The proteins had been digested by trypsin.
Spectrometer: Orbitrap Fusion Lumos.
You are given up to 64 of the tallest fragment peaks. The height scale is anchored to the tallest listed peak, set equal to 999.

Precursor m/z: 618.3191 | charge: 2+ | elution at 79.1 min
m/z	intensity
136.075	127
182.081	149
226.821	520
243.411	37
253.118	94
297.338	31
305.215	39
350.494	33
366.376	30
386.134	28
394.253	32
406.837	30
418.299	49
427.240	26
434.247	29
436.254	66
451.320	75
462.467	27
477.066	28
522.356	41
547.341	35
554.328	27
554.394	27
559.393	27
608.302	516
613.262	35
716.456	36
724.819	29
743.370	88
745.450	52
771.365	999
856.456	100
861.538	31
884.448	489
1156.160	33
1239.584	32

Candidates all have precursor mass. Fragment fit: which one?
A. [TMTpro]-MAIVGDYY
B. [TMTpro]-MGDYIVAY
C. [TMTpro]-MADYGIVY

B
b and y ions matched to peaks: 2 for A, 6 for B and 2 for C.

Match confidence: 0.99
Peaks accounted for: 136.075 -> Y immonium | 182.081 -> y1 | 253.118 -> y2 | 305.215 -> tag ion | 436.254 -> b1 | 608.302 -> b3 | 743.370 -> a4 | 771.365 -> b4 | 856.456 -> a5 | 884.448 -> b5